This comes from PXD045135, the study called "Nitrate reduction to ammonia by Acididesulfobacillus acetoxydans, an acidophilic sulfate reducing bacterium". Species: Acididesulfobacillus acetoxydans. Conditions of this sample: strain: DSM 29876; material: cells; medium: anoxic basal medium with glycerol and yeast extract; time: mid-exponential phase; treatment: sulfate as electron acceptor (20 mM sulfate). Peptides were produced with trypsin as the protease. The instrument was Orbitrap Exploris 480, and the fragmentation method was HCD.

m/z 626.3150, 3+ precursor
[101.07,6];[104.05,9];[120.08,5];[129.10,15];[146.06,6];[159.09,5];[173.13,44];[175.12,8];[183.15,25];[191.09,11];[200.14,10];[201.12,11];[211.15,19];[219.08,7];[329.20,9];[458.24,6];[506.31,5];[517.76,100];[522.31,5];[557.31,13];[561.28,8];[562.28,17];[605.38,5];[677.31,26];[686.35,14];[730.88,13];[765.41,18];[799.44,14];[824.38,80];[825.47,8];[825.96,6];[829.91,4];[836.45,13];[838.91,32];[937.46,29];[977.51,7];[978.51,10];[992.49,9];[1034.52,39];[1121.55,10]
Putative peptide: TVTDGPWKWSEWKEK
Assignment confidence: low
Precursor neutral mass: 1875.923 Da
Fragment annotation: {"129.10": "y1-H2O", "159.09": "imm(W)", "173.13": "a2", "201.12": "b2", "730.88": "y11++", "829.91": "y13-H2O++", "838.91": "y13++", "992.49": "y7"}